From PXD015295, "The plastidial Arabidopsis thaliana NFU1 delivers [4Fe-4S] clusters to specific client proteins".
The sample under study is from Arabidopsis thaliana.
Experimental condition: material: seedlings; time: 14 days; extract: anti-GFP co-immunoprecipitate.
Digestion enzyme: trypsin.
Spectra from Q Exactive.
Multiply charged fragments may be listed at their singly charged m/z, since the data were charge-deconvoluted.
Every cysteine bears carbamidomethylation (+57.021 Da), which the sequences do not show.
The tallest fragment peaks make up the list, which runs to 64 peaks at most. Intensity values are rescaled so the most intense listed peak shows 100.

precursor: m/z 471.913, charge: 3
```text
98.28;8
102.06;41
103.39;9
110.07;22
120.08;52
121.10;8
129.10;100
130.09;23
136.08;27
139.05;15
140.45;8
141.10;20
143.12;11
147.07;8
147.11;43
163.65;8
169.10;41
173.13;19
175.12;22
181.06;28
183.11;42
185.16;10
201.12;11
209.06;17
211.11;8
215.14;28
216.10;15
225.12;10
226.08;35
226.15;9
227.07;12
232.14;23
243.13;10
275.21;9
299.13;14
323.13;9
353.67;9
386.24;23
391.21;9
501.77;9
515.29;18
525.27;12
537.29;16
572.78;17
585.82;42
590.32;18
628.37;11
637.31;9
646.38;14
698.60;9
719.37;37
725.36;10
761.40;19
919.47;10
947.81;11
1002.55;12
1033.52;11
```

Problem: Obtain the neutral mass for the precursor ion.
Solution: Applying (m/z − 1.00728) × 3 yields 1412.717 Da.

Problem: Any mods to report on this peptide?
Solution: Nope.

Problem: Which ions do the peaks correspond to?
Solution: 102.06: a1; 129.10: y1-18; 130.09: y1-17; 147.11: y1; 216.10: a2; 226.08: b2-18; 227.07: b2-17; 275.21: y2; 323.13: b3-18; 386.24: y3-18; 501.77: y8^2; 525.27: b5; 537.29: y9^2; 585.82: y10^2; 646.38: y5; 761.40: y6; 1002.55: y8

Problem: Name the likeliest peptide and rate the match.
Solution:
1) ENPALQDEIEKK	99%

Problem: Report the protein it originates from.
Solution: DNA repair protein recA homolog 1, chloroplastic (RECA, Q39199), residues 389 to 400; it is shared, with other genes numbering 2.

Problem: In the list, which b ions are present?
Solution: b5.

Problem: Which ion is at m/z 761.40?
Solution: m/z 761.40 is due to y6, that is, the last 6 residues (DEIEKK), charge 1+.

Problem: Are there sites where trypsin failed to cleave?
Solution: The count is 1, after K11.